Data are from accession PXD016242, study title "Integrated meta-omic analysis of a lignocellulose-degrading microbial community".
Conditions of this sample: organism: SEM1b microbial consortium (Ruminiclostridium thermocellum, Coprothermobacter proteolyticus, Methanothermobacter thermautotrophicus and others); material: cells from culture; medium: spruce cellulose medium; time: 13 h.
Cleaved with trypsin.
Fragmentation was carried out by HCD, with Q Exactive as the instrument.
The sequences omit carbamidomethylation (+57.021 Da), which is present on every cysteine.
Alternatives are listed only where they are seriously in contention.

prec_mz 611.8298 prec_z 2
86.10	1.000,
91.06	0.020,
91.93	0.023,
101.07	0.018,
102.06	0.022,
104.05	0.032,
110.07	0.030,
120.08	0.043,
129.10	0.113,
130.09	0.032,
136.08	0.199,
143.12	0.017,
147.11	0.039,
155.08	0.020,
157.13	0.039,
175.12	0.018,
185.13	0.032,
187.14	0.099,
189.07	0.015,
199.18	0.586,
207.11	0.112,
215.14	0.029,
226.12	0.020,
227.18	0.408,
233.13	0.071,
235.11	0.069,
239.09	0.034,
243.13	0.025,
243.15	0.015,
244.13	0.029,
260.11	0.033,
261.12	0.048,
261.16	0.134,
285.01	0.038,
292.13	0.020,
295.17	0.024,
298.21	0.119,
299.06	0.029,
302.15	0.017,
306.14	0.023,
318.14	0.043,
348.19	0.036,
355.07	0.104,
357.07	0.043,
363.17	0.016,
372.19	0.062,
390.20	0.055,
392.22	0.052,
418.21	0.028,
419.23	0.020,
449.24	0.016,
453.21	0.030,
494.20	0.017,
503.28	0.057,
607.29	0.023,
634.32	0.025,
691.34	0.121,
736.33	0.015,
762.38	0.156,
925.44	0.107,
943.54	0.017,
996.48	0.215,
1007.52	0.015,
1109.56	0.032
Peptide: ILAYAGMLENK (secure, 99%)
Calculated mass: 1221.6427 Da
Matched intensity: 81%
Bond coverage: 10 of 10
Taxon: Acetivibrio thermocellus
Peak labels: imm. L/I (86.10) | imm. E (102.06) | imm. M (104.05) | y1-H2O (129.10) | y1-NH3 (130.09) | imm. Y (136.08) | y1 (147.11) | LA-CO internal (157.13) | LA internal (185.13) | GM internal (189.07) | a2 (199.18) | AY-CO internal (207.11) | LE-CO internal (215.14) | b2 (227.18) | AY internal (235.11) | LE internal (243.13) | y2-H2O (243.15) | y2-NH3 (244.13) | AGM internal (260.11) | y2 (261.16) | YAG internal (292.13) | b3 (298.21) | GML internal (302.15) | AYA internal (306.14) | LAY internal (348.19) | AYAG internal (363.17) | y3-H2O (372.19) | y3 (390.20) | LAYA internal (419.23) | y4 (503.28) | y5 (634.32) | y6 (691.34) | y7 (762.38) | y8 (925.44) | y9 (996.48) | y10 (1109.56)